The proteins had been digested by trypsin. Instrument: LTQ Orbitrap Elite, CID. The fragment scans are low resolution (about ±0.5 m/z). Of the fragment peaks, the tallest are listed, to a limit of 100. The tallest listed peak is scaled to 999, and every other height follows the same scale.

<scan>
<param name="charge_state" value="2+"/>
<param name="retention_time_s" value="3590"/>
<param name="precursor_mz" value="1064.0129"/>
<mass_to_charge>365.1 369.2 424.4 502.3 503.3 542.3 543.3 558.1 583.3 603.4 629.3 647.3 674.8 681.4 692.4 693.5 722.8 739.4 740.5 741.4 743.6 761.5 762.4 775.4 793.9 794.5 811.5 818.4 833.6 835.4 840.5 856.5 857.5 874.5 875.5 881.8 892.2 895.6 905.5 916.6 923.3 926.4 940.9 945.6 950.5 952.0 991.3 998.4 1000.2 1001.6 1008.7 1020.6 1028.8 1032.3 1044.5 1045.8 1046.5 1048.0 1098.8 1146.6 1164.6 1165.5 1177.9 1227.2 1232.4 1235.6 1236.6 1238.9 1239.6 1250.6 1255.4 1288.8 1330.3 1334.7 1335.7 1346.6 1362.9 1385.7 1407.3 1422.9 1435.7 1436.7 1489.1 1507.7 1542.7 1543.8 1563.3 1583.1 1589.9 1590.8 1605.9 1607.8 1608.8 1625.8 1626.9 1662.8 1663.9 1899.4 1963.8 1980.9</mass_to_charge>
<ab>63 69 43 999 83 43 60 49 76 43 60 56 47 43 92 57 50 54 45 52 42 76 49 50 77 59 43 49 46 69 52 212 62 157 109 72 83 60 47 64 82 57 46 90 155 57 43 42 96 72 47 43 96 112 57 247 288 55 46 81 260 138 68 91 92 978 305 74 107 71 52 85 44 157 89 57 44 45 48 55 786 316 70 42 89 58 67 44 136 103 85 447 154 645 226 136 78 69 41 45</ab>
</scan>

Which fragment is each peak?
[(502.3, "y4"), (835.4, "y7 +M(+15.99)SV"), (950.5, "y8 +D"), (1164.6, "y10 +VD"), (1235.6, "y11 +A"), (1334.7, "y12 +V"), (1435.7, "y13 +T"), (1605.9, "y15 +GI"), (1662.8, "y16 +G"), (692.4, "b7"), (1625.8, "b16"), (1980.9, "b19 +PEE"), (818.4, "y7-NH3"), (1146.6, "y10-H2O"), (874.5, "b9-H2O"), (945.6, "b10-H2O"), (1607.8, "b16-H2O"), (503.3, "y4 iso1"), (875.5, "b9-H2O iso1"), (1165.5, "y10 iso1"), (1236.6, "y11 iso1"), (1335.7, "y12 iso1"), (1436.7, "y13 iso1"), (1608.8, "b16-H2O iso1"), (1626.9, "b16 iso1"), (1663.9, "y16 iso1")]

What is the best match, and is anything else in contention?
YSTLGGITVAVDDM(+15.99)SVPEEK
Estimated probability: 0.99

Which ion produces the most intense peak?
At m/z 502.3 the ion is y4, which denotes the last 4 residues (PEEK), charge 1+.

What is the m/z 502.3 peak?
That peak, m/z 502.3, is y4: the last 4 residues (PEEK), charge 1+.